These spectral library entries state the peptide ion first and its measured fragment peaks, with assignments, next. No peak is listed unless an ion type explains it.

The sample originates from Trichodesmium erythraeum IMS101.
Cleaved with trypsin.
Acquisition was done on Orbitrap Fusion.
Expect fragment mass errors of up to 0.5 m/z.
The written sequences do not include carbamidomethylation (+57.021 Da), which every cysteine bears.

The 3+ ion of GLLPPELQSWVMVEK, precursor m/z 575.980
143.0 → 62 [a2]
147.1 → 25 [y1]
159.0 → 65 [immonium W]
171.1 → 31 [b2]
276.1 → 35 [y2]
375.2 → 62 [y3]
468.0 → 53 [b9++]
506.2 → 46 [y4]
605.2 → 90 [y5]
607.2 → 26 [b6]
722.3 → 55 [y12++]
878.3 → 100 [y7]
Match probability: 0.99

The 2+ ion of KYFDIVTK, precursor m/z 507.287
129.1 → 100 [y1-H2O]
136.1 → 56 [immonium Y]
147.0 → 59 [y1]
248.1 → 56 [y2]
329.1 → 28 [y3-H2O]
347.1 → 45 [y3]
460.2 → 37 [y4]
554.1 → 22 [b4]
575.2 → 41 [y5]
722.3 → 61 [y6]
723.3 → 24 [y6 13C]
885.3 → 47 [y7]
886.3 → 32 [y7 13C]
Match probability: 0.99

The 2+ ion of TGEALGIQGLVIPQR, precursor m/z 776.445
159.0 → 11 [b2]
175.1 → 18 [y1]
270.1 → 14 [b3-H2O]
286.0 → 11 [y2-NH3]
288.0 → 16 [b3]
359.0 → 14 [b4]
383.1 → 11 [y3-NH3]
400.1 → 77 [y3]
401.1 → 19 [y3 13C]
444.2 → 7 [a5]
511.2 → 17 [b6-H2O]
513.3 → 23 [y4]
529.2 → 10 [b6]
612.2 → 16 [y5]
782.4 → 59 [y7]
783.3 → 14 [y7 13C]
910.4 → 40 [y8]
911.5 → 22 [y8 13C]
1023.5 → 22 [y9]
1080.5 → 100 [y10]
1081.5 → 40 [y10 13C]
1193.6 → 19 [y11]
Match probability: 0.99

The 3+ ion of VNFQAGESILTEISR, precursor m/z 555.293
158.0 → 7 [y1-NH3]
175.0 → 17 [y1]
197.0 → 8 [b2-NH3]
214.1 → 28 [b2]
262.1 → 6 [y2]
344.1 → 6 [b3-NH3]
358.2 → 10 [y3-NH3]
375.2 → 17 [y3]
472.2 → 6 [b4-NH3]
489.2 → 10 [b4]
504.2 → 39 [y4]
505.1 → 8 [y4 13C]
560.2 → 9 [b5]
600.2 → 8 [b6-NH3]
605.2 → 100 [y5]
718.3 → 77 [y6]
719.2 → 27 [y6 13C]
815.2 → 13 [b8-H2O]
831.3 → 7 [y7]
833.4 → 11 [b8]
918.4 → 7 [y8]
1059.4 → 7 [b10]
1157.5 → 7 [y11-H2O]
Match probability: 0.99

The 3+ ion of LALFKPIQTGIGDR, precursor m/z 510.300
157.0 → 32 [a2 or y1-H2O]
175.1 → 22 [y1]
185.1 → 24 [b2]
347.1 → 13 [y3]
460.2 → 10 [y4]
478.7 → 9 [y9++]
517.2 → 16 [y5]
533.7 → 7 [y10-H2O++]
535.1 → 9 [b10++]
542.7 → 10 [y10++]
616.3 → 15 [y11++]
618.2 → 29 [y6]
619.2 → 10 [y6 13C]
670.3 → 9 [b6]
729.2 → 11 [y7-NH3]
746.3 → 18 [y7]
747.3 → 7 [y7 13C]
859.3 → 13 [y8]
938.4 → 10 [y9-H2O]
939.4 → 14 [y9-NH3]
956.4 → 100 [y9]
957.4 → 47 [y9 13C]
Match probability: 0.99